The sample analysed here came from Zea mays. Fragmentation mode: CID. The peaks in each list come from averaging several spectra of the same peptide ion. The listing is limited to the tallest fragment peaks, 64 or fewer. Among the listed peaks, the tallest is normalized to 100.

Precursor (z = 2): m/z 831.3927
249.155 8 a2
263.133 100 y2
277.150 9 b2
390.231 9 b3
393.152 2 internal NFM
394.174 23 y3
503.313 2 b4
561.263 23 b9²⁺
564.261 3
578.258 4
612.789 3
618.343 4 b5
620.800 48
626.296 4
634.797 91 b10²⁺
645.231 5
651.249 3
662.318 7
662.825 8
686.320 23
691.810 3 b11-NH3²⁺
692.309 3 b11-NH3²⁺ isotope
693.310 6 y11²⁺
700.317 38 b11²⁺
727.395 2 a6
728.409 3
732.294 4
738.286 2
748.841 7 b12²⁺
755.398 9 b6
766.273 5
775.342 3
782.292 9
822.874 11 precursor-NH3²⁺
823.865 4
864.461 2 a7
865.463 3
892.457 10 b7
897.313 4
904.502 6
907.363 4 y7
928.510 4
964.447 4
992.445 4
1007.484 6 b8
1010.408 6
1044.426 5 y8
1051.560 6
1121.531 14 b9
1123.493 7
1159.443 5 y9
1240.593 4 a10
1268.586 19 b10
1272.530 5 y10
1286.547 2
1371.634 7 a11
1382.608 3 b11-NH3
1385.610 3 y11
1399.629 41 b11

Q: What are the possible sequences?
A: {"LYILDHHDNFMPF": 0.99}

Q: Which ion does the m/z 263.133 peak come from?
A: m/z 263.133 is assigned as y2, that is, the last 2 residues (PF), charge 1+.

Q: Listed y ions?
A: y2, y3, y7, y8, y9, y10 and y11.

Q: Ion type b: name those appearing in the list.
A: b2, b3, b4, b5, b6, b7, b8, b9, b10, b11 and b12.

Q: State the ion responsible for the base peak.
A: m/z 263.133 is identified as y2, representing the last 2 residues (PF), charge 1+.